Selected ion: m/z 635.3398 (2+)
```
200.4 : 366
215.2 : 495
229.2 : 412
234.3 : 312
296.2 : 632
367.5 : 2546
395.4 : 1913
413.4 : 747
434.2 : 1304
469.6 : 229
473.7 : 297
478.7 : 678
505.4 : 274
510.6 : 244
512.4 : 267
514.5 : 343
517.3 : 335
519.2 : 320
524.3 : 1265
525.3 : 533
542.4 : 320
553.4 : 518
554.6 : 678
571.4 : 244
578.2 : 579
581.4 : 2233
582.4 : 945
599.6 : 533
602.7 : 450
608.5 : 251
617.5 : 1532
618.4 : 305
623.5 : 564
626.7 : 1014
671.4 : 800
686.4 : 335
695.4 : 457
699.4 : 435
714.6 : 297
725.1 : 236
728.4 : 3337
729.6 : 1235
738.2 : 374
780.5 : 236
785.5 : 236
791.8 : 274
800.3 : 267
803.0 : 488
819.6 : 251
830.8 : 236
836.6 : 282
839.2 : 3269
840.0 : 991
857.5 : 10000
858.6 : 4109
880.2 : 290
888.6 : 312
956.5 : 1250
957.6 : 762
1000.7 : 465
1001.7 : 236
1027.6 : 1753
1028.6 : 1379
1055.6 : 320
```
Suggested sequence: EIAVEFFSLSK - 99%
Modifications: none; Formula: C60H92N12O18; Share of listed intensity explained: 62%; Cleavages seen: 7 of 10; Order taken from the database: E1-I2, S8-L9, S10-K11
Annotated peaks:
215.2: a2
234.3: y2
296.2: b3-H2O
395.4: b4-H2O
413.4: b4
434.2: y4
524.3: b5-H2O
525.3: b5-H2O M+1
542.4: b5
581.4: y5
582.4: y5 M+1
626.7: precursor-H2O²⁺
671.4: b6-H2O
728.4: y6
729.6: y6 M+1
836.6: b7
857.5: y7
858.6: y7 M+1
956.5: y8
957.6: y8 M+1
1027.6: y9
1028.6: y9 M+1

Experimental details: The study's record names Bathymodiolus thermophilus and Bathymodiolus azoricus. Recorded for this sample: material: gill tissue. Digest: trypsin. Expect fragment mass errors of up to 0.5 m/z.